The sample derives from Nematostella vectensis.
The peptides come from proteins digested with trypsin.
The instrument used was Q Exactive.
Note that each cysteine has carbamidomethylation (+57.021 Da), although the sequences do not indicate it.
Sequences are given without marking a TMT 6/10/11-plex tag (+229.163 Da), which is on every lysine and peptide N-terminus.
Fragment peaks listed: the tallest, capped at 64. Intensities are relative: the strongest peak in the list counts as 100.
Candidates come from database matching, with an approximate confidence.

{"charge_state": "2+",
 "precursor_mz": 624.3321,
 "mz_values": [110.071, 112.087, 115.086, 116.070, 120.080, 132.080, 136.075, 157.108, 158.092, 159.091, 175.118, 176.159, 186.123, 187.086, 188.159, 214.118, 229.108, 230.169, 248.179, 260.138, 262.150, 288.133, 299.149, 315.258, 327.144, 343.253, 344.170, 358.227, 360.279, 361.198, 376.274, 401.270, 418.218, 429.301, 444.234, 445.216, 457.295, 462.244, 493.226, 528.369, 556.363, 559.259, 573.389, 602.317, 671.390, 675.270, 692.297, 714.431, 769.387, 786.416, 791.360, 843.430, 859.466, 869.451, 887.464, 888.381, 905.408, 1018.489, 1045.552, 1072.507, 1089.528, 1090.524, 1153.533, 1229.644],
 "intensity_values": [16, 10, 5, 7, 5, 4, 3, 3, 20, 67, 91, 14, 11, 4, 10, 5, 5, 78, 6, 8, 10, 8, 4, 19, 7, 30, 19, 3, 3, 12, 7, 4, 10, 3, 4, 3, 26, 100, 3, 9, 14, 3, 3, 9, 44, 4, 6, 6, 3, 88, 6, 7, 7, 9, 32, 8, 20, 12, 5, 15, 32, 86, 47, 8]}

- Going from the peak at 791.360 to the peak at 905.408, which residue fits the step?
  Subtraction gives 114.048, which matches the residue mass of asparagine (N) (114.043).

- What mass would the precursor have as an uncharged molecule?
  Neutral mass: 1246.650 Da; formula: (m/z − 1.00728) × 2.

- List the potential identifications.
  LNVDDTWR
Chance of being right: 0.99
Alternative assignments: none

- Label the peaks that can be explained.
  y1 = 175.118, y2 = 361.198, y3 = 462.244, y5 = 692.297, y6 = 791.360, y7 = 905.408, b1 = 343.253, b2 = 457.295, b3 = 556.363, b4 = 671.390, b5 = 786.416, b6 = 887.464, y1-H2O = 157.108, y1-NH3 = 158.092, y2-NH3 = 344.170, y3-H2O = 444.234, y3-NH3 = 445.216, y4-H2O = 559.259, y5-NH3 = 675.270, y7-NH3 = 888.381, b5-NH3 = 769.387, b6-H2O = 869.451, a1 = 315.258, a2 = 429.301, a3 = 528.369, a6 = 859.466, NV-CO internal = 186.123, NV internal = 214.118, TW-CO internal = 260.138, TW internal = 288.133, imm. R-NH3 = 112.087, imm. W = 159.091, tag ion = 230.169